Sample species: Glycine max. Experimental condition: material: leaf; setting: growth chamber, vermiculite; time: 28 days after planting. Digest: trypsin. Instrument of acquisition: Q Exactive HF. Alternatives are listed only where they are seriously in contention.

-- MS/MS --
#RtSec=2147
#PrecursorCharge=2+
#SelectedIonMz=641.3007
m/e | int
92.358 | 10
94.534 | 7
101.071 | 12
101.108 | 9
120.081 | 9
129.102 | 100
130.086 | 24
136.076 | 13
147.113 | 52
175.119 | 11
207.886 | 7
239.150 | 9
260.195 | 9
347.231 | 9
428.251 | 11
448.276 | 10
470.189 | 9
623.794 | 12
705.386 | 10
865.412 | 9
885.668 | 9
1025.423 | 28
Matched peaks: 101.071 [immonium Q]; 101.108 [a1]; 129.102 [y1-H2O]; 130.086 [y1-NH3]; 147.113 [y1]; 239.150 [b2-H2O]; 260.195 [y2]; 347.231 [y3]; 448.276 [y4]; 705.386 [y7]; 865.412 [y8]; 1025.423 [y9]
Possible peptides:
- KQC[+57.0215]C[+57.0215]DAATSIK [0.99]
PTMs: carbamidomethylation on C3 and carbamidomethylation on C4
Theoretical neutral mass: 1280.5853 Da
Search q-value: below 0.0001
Order taken from the database: K1-Q2, D5-A7